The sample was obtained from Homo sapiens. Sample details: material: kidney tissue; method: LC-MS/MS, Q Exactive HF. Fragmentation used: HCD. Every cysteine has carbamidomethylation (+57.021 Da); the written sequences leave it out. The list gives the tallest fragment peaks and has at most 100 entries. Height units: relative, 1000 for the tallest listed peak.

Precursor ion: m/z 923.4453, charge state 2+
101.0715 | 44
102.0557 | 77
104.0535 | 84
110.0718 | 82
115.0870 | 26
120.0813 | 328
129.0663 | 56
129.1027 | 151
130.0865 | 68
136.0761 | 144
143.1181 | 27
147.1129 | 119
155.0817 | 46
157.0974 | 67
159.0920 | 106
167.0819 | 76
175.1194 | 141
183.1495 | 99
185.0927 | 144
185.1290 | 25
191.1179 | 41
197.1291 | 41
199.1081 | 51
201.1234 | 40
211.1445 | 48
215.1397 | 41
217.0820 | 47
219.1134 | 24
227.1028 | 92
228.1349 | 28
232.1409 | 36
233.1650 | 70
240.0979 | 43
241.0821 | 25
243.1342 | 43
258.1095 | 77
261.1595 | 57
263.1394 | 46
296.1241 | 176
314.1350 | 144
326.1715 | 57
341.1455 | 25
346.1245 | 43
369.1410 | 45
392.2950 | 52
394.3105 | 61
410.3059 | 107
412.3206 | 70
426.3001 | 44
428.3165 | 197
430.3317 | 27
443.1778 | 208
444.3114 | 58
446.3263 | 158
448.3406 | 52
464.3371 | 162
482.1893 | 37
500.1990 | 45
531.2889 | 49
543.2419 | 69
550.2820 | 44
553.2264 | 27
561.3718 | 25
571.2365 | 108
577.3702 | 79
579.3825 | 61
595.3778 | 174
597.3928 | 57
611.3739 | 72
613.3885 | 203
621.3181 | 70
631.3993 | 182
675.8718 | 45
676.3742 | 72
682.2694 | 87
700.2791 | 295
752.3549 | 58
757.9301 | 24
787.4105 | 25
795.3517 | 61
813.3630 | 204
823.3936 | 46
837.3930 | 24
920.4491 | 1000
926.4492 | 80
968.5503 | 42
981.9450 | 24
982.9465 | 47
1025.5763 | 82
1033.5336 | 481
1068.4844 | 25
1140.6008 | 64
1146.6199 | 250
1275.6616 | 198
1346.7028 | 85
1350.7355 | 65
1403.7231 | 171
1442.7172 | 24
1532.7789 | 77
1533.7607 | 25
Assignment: PSEEGAEILPAMAMRPF
ID confidence: 99%
Modifications: none
Molecular formula: C81H128N20O25S2
Theoretical neutral mass: 1844.8801 Da
Explained intensity: 56%
Cleavages seen: 13 of 16
Protein match: Acetyl-coenzyme A synthetase 2-like, mitochondrial (ACSS1, Q9NUB1)
Location: 457-473
Protein's organism: Homo sapiens
Measured neutral mass: 1844.876 Da
Stretches of unproven order: P1-S2, M14-R15, P16-F17
Peaks accounted for:
- internal-GA-CO, 101.0715
- E immonium, 102.0557
- M immonium, 104.0535
- F immonium, 120.0813
- internal-GA, 129.0663
- a2, 157.0974
- b2-H2O, 167.0819
- internal-LP-CO, 183.1495
- b2, 185.0927
- internal-LP, 211.1445
- internal-EI-CO, 215.1397
- internal-SE, 217.0820
- internal-EGA-H2O, 240.0979
- internal-EI, 243.1342
- internal-EGA, 258.1095
- y2, 263.1394
- b3-H2O, 296.1241
- b3, 314.1350
- internal-SEE, 346.1245
- b4, 443.1778
- b5-H2O, 482.1893
- b5, 500.1990
- a6, 543.2419
- y4, 550.2820
- b6-H2O, 553.2264
- b6, 571.2365
- y5, 621.3181
- b7-H2O, 682.2694
- b7, 700.2791
- y6, 752.3549
- b8-H2O, 795.3517
- b8, 813.3630
- y7, 823.3936
- y8, 920.4491
- b9, 926.4492
- y9, 1033.5336
- y10, 1146.6199
- y11, 1275.6616
- y12, 1346.7028
- y13, 1403.7231